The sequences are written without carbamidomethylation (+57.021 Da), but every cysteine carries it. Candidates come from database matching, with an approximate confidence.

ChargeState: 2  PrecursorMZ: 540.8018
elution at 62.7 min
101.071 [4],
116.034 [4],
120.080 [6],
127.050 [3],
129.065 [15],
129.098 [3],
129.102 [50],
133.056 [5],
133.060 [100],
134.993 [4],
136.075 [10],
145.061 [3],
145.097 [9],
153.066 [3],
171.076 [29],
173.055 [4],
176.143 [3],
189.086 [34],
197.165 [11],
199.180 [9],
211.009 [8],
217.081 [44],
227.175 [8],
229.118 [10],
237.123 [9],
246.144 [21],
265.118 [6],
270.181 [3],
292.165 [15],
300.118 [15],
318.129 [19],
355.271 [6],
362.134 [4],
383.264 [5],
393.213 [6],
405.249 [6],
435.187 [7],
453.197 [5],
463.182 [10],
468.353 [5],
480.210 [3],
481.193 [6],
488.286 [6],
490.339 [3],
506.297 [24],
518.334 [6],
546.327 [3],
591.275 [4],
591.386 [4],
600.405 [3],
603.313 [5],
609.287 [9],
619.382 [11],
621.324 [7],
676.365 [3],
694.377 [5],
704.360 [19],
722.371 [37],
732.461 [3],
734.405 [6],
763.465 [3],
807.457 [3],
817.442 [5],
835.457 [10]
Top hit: TDTYKLILN, probability 99%
Intensity explained: 67%
Cleavages seen: 7 of 8
Measured neutral mass: 1079.589 Da
Termini: one end was not made by the enzyme
Residues the ladder does not order: T1-D2
Interpreted peaks:
116.034 → y1-NH3
133.060 → y1
136.075 → imm Y
189.086 → a2
199.180 → internal-LI-CO
217.081 → b2
227.175 → internal-LI
229.118 → y2-NH3
237.123 → internal-TY-CO
246.144 → y2
265.118 → internal-TY
292.165 → internal-YK
300.118 → b3-H2O
318.129 → b3
355.271 → internal-KLI
393.213 → internal-TYK
405.249 → internal-YKL
453.197 → a4
463.182 → b4-H2O
468.353 → internal-KLIL
481.193 → b4
506.297 → internal-TYKL
518.334 → internal-YKLI
591.275 → b5-H2O
600.405 → y5
609.287 → b5
694.377 → a6
704.360 → b6-H2O
722.371 → b6
763.465 → y6
807.457 → a7
817.442 → b7-H2O
835.457 → b7

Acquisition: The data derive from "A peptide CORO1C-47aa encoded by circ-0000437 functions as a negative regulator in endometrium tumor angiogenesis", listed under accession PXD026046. The origin of the sample is Homo sapiens. Experimental condition: strain: HEC-1-B; material: cells; treatment: anti-HA immunoprecipitation. Protein digestion was performed with trypsin. Instrument: LTQ Orbitrap Elite, HCD.